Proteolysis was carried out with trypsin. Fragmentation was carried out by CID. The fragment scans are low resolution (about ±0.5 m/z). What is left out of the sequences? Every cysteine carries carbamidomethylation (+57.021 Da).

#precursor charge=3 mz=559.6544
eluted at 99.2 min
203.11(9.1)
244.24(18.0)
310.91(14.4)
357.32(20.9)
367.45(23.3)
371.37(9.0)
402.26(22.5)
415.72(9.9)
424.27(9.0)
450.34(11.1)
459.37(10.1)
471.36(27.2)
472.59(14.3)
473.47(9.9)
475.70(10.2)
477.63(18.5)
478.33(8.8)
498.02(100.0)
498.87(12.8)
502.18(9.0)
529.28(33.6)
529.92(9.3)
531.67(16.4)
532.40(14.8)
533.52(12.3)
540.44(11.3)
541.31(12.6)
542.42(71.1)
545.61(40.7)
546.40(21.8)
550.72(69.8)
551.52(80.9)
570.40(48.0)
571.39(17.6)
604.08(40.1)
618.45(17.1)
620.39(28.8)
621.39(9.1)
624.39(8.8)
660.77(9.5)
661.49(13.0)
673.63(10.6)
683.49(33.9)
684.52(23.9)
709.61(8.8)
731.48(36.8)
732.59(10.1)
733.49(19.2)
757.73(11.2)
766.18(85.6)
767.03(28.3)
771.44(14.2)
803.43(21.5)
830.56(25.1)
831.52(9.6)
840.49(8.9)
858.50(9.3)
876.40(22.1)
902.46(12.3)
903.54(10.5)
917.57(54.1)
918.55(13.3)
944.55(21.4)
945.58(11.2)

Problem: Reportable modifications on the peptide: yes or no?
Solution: No, none to report.

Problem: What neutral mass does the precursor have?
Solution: Multiplying (m/z − 1.00728) by 3 gives a neutral mass of 1675.941 Da.

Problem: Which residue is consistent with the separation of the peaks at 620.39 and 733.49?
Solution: The distance between the peaks is 113.10, which fits the residue mass of leucine or isoleucine (L/I), 113.08.

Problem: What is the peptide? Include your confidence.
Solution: HSVPQALNFIVNPIK, 99%

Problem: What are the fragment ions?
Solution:
* 357.32 = y3
* 471.36 = y4
* 570.40 = y5
* 683.49 = y6
* 830.56 = y7
* 944.55 = y8
* 529.28 = y9 2+
* 620.39 = b6
* 310.91 = b6 2+
* 733.49 = b7
* 367.45 = b7 2+
* 424.27 = b8 2+
* 498.02 = b9 2+
* 604.08 = b11 2+
* 709.61 = b13 2+
* 766.18 = b14 2+
* 571.39 = y5 isotope
* 621.39 = b6 isotope
* 831.52 = y7 isotope
* 945.58 = y8 isotope

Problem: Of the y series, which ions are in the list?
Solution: y3, y4, y5, y6, y7, y8 and y9.

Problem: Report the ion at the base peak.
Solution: m/z 498.02 represents b9 2+, namely the first 9 residues (HSVPQALNF), charge 2+.

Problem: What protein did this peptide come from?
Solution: Retinol dehydrogenase 14 (A0A8W8HXC3), residues 223 to 237.

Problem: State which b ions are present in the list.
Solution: b6, b7, b8, b9, b11, b13 and b14.